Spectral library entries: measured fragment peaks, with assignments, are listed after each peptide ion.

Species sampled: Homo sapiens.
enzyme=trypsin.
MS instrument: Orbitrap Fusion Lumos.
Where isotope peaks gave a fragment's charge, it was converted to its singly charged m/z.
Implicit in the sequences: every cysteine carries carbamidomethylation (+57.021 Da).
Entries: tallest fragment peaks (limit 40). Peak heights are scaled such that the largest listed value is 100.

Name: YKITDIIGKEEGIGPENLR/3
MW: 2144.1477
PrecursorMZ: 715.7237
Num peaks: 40
110.071 2
129.102 27
136.076 4 Imm-Y
143.118 3
146.977 3
153.393 2
170.650 3
187.085 3
214.826 3
230.115 3
287.335 3
292.166 20 b2
313.670 3
323.836 3
330.167 8 internal ITD
405.250 7 b3
621.328 6 b5
628.343 14 y5
644.399 8
649.839 7 y12^2
685.364 28 y6
699.382 4
706.383 6 y13^2
706.875 6
730.904 4 b13^2
798.454 5 y7
855.472 10 y8
926.928 4
984.519 6 y9
1072.579 4
1113.565 5 y10
1148.625 4
1298.677 7 y12
1639.867 16 y15
1740.922 47 y16
1822.009 4
1854.006 100 y17
1927.768 5
1982.101 16 y18
2145.166 65 p
Confidence: 0.99